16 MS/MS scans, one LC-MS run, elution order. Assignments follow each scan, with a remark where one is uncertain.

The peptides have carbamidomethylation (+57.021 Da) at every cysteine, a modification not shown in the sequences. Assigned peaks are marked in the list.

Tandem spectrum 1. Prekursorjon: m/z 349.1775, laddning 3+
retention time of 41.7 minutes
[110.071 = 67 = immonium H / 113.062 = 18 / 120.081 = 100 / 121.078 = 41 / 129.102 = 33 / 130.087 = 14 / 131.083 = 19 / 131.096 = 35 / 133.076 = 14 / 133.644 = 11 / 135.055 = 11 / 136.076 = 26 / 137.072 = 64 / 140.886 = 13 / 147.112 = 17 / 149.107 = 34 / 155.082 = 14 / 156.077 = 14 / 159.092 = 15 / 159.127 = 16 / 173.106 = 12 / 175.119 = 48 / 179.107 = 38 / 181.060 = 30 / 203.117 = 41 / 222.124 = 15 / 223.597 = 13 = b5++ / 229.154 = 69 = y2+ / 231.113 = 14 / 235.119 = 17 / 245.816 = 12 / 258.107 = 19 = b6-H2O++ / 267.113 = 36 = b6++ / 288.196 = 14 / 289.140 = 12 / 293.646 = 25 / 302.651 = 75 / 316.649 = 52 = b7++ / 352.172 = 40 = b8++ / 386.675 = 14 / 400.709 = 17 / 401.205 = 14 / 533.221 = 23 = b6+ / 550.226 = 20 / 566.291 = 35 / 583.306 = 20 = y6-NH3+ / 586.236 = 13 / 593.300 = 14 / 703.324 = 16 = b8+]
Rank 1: HGHGGSVANPL, probability 98%
Protein match: BTB domain-containing protein (LOC112290268, A0A2K1L7S7)

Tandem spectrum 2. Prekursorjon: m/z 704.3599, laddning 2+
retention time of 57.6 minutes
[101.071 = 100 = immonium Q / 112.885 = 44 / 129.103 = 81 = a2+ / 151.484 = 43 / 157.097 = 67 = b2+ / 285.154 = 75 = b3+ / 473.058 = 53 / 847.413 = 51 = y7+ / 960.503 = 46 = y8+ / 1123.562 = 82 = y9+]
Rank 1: GVQYLDQEEAKK, probability 90%
Protein match: Rhodanese domain-containing protein (LOC112288082, A0A2K1JYR4)

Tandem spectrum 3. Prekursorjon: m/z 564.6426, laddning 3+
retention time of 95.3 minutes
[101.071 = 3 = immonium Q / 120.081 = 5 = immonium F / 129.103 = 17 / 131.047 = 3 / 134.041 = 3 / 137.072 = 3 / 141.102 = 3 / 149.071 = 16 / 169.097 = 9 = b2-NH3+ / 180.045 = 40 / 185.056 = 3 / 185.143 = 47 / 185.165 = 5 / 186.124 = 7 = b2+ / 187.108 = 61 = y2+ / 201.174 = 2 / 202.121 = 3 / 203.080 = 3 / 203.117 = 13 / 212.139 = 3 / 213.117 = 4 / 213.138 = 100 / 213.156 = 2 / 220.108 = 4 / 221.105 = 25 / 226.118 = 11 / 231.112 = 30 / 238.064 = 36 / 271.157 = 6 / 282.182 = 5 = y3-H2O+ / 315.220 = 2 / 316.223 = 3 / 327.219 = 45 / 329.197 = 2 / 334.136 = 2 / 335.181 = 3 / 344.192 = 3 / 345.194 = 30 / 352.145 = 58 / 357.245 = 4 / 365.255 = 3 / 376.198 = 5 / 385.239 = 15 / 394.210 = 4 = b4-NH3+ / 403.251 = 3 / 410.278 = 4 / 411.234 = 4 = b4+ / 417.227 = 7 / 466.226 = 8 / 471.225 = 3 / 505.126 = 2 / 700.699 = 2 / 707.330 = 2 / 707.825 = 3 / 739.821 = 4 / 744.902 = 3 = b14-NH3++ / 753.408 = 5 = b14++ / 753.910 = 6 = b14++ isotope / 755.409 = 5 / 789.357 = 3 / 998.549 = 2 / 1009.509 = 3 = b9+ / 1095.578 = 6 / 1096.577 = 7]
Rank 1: GKPQPPFEQSKPALPA, probability 75%

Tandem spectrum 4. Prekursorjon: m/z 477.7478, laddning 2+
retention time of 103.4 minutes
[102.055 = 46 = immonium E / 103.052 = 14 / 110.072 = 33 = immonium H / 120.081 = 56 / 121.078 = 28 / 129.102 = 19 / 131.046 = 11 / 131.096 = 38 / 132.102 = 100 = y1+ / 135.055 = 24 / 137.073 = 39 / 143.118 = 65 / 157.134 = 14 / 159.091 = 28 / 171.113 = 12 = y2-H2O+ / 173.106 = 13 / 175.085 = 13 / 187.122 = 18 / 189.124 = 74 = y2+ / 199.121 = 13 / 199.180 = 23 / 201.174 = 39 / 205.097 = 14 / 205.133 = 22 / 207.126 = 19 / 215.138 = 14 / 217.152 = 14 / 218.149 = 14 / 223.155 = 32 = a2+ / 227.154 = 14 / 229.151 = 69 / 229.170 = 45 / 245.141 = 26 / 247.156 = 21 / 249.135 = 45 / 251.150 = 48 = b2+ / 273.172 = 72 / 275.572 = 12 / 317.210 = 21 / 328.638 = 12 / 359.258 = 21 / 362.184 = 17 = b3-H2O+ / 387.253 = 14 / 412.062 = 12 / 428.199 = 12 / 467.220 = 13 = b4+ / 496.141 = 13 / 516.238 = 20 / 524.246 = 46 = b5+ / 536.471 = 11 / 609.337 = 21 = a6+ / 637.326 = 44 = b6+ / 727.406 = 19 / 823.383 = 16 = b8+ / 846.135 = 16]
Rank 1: HIESGLEGL, probability 99%

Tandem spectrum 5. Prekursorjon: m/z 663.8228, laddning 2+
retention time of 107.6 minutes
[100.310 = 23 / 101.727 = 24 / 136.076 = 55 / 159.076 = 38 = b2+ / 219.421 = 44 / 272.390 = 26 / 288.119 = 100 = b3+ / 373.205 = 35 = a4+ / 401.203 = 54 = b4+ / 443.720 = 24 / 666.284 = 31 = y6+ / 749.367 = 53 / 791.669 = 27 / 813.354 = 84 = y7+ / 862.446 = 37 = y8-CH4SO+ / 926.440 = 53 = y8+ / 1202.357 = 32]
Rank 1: TGEIIFGGETM[Oxidation]R, probability 90%
Protein match: Photosystem II CP43 reaction center protein (psbC, Q6YXN9)

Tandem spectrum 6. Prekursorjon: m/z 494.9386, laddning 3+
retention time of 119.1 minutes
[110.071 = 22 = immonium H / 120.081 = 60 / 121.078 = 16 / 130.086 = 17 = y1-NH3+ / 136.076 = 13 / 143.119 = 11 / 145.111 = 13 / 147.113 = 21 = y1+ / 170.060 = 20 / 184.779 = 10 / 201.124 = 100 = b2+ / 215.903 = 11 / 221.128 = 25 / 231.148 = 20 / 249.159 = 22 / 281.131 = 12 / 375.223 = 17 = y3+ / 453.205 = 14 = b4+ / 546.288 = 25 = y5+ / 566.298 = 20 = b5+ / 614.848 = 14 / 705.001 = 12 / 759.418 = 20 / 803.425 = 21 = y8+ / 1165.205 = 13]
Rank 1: LSDHIISGIGNLDK picked at isotope +1, probability 99%
Protein match: Leucine-rich repeat-containing N-terminal plant-type domain-containing protein (LOC112291760, A0A2K1JHP6)

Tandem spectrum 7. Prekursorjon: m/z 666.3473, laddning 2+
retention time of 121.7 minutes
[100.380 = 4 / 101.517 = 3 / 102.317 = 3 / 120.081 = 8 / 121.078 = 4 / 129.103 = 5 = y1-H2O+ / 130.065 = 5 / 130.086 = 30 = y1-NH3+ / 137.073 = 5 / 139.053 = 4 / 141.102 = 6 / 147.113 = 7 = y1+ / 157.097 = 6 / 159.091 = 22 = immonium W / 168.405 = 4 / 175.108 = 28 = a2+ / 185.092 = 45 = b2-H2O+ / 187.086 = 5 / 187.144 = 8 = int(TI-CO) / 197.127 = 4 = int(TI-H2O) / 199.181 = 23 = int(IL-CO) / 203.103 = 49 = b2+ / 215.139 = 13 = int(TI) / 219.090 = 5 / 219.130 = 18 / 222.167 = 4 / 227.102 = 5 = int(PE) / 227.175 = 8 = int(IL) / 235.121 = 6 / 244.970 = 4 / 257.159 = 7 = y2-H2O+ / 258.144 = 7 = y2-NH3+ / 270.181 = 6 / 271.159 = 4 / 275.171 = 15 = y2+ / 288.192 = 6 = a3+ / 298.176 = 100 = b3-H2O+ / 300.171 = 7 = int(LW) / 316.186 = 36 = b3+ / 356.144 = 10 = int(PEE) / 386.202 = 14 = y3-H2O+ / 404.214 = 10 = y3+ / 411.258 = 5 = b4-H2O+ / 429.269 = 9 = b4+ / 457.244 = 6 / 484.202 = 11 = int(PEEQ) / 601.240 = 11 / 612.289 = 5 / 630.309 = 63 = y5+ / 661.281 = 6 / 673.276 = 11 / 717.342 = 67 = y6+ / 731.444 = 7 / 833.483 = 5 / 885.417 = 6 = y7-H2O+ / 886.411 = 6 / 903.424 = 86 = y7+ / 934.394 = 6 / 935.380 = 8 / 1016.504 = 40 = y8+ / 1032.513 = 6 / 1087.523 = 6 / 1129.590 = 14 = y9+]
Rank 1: TTILWSPEEQK, probability 99%

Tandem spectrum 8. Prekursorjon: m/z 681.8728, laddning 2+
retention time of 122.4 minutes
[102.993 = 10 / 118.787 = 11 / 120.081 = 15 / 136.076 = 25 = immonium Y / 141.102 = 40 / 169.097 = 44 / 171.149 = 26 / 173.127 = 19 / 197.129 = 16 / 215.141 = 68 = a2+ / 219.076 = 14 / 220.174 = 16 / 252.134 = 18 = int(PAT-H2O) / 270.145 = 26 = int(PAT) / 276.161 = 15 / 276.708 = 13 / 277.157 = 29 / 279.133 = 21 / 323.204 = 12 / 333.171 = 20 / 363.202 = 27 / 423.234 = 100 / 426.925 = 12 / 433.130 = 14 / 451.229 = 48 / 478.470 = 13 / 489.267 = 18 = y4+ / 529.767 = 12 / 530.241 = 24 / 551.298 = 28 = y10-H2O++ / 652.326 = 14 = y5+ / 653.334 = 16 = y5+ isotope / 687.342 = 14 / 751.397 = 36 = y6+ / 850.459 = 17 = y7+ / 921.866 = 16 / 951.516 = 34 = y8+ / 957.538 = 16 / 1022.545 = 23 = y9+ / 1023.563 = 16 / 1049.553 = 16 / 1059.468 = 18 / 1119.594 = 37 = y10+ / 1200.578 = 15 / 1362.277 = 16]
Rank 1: EIPATVVYENVK picked at isotope +1, probability 99%
Protein match: HIT domain-containing protein (LOC112279975, A0A2K1KUC9)

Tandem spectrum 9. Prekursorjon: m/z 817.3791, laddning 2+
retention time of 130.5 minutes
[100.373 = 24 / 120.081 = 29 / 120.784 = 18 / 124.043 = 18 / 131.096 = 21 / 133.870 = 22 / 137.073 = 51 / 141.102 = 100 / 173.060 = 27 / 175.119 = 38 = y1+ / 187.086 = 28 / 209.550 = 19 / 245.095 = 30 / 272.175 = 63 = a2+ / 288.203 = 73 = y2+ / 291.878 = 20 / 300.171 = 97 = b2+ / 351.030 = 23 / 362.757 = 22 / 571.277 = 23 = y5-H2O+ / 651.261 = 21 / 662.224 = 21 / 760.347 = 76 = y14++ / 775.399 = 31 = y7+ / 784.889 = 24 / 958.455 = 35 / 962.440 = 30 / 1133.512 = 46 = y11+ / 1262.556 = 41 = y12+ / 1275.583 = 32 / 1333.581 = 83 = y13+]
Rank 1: LWAEGDGESVDADLR picked at isotope +1, probability 99%

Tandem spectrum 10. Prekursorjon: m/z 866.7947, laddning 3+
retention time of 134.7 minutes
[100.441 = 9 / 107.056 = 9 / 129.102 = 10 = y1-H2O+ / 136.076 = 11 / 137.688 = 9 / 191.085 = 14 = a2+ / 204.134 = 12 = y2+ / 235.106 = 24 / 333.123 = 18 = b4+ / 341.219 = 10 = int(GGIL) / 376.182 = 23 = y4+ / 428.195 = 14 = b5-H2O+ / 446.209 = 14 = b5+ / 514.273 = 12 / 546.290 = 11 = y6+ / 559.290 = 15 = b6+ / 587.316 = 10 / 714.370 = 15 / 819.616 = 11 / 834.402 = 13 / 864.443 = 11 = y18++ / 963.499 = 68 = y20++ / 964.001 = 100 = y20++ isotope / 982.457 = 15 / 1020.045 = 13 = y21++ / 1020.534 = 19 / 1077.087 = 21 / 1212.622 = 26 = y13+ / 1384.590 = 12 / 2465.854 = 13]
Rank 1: SMGGILLPTSAQTKPQGGEVVAVGDGK picked at isotope +1, probability 90%
Protein match: 20 kDa chaperonin, chloroplastic (LOC112274733, A9RJ48)

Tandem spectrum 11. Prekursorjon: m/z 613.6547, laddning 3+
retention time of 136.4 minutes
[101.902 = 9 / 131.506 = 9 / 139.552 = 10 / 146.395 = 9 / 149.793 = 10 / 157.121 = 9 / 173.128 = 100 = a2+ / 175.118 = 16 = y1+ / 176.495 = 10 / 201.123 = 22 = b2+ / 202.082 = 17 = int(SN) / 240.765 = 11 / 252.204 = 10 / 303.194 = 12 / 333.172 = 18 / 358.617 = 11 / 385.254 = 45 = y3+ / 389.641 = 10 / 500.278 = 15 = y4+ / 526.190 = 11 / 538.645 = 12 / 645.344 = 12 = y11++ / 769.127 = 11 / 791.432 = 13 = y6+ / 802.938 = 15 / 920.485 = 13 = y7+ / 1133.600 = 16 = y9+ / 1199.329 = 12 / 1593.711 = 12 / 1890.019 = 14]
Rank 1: SLSNFGVNVEYKDPLR picked at isotope +1, probability 98%
Protein match: Uncharacterized protein (LOC112292797, A0A7I4AXL7)

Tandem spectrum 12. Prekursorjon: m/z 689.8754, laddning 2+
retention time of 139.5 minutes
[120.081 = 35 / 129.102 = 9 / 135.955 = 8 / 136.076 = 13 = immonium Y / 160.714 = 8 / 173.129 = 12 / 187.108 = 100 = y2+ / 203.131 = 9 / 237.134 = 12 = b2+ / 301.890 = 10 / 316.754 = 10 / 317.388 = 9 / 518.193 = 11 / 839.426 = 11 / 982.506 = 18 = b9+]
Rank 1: HVETYPGVVPLPA, probability 75%

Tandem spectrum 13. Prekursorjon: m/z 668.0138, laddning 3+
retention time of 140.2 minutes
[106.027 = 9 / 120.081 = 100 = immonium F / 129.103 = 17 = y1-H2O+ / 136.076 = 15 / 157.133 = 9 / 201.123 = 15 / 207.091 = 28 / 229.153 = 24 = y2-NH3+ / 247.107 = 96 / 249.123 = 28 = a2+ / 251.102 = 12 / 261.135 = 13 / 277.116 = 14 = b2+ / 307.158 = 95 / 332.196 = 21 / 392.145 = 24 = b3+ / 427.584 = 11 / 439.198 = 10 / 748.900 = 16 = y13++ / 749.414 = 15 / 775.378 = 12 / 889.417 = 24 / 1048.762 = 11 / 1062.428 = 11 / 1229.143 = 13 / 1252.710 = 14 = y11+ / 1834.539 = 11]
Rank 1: FEDIPM[Oxidation]PEVKPDEVLVK picked at isotope +1, probability 80%

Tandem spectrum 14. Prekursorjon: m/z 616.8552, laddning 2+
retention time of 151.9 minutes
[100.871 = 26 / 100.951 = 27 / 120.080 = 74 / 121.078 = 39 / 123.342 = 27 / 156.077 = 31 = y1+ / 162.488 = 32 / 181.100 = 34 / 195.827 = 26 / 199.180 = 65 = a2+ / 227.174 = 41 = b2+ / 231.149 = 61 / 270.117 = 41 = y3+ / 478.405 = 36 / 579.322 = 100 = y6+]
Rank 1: LIDVNVPVIGGH, probability 75%

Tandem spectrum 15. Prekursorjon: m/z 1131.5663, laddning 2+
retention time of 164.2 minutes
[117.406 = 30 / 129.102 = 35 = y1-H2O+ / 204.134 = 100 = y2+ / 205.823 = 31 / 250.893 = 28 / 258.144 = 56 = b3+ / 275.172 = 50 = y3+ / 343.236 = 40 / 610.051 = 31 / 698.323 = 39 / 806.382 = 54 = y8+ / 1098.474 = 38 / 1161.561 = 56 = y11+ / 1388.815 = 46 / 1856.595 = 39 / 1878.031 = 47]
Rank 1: VSALEAESEALNQLSTDDLAGK picked at isotope +1, probability 60%

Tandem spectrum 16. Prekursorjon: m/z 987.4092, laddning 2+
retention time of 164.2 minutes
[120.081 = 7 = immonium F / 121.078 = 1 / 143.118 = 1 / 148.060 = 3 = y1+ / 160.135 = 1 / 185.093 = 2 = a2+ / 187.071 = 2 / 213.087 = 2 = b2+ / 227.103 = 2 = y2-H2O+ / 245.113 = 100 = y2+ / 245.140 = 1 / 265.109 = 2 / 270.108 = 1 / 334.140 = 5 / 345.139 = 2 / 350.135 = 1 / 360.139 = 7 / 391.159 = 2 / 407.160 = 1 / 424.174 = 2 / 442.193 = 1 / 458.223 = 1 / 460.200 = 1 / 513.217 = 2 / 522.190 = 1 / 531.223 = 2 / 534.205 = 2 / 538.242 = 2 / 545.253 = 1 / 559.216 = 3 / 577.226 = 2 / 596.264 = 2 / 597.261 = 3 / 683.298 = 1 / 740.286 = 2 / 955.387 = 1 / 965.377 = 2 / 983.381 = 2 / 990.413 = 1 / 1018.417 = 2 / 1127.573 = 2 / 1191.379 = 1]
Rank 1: DPDSESGYLDFPAGFMPE, probability 25%

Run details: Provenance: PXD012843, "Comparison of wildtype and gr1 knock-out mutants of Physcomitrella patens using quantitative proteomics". Material from Physcomitrium patens was analysed. The study asks how loss of the plastid/mitochondrial glutathione reductase GR1 affects the moss proteome and redox balance. Wild-type background (redox sensor line) and gr1 knockout protonema were metabolically labelled with 15N and mixed, under low light or after 1 h of high light, with one label swap per light condition. Recorded for this sample: material: protonema; treatment: low light; mixed genotypes: wild type background (plastid roGFP2 sensor line) and gr1 knockout. Proteolysis: trypsin. Instrument used: Q Exactive. Fragmentation used: HCD.